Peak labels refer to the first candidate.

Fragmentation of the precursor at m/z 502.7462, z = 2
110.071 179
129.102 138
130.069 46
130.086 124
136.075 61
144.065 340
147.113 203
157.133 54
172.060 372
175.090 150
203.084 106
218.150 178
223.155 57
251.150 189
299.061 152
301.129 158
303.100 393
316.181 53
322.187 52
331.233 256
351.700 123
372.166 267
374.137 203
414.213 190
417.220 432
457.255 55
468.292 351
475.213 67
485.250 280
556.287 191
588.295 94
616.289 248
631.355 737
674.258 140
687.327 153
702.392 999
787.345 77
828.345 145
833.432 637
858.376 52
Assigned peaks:
y1 +K: 147.113
y2 +A: 218.150
y3 +L: 331.233
y4 +H: 468.292
y5 +Y: 631.355
y5(2+): 316.181
y6 +A: 702.392
y6(2+): 351.700
y7 +M: 833.432
y7(2+): 417.220
b1 +[+42.0106]-E: 172.060
b2 +M: 303.100
b3 +A: 374.137
b5 +YH: 674.258
b6 +L: 787.345
b7 +A: 858.376
y1-18: 129.102
y1-17: 130.086
a1: 144.065
int MA-28: 175.090
int MA: 203.084
int HL-28: 223.155
int HL: 251.150
int YH: 301.129
int HLA: 322.187
int AYH: 372.166
int YHL: 414.213
int AYHL: 485.250
Imm-H: 110.071
Imm-Y: 136.075
First choice: [+42.0106]-EMAYHLAK (99%)
Elemental formula: C45H69N11O13S
Error: -1.8 ppm
Bond coverage: 7 of 7
Protein: 11-beta-hydroxysteroid dehydrogenase 1 (HSD11B1, P28845)
Position in protein: 49-56
Protein's organism: Homo sapiens
Observed mass: 1003.478 Da

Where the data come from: This sample is of Homo sapiens origin. The protease here was trypsin. MS/MS fragmentation: HCD.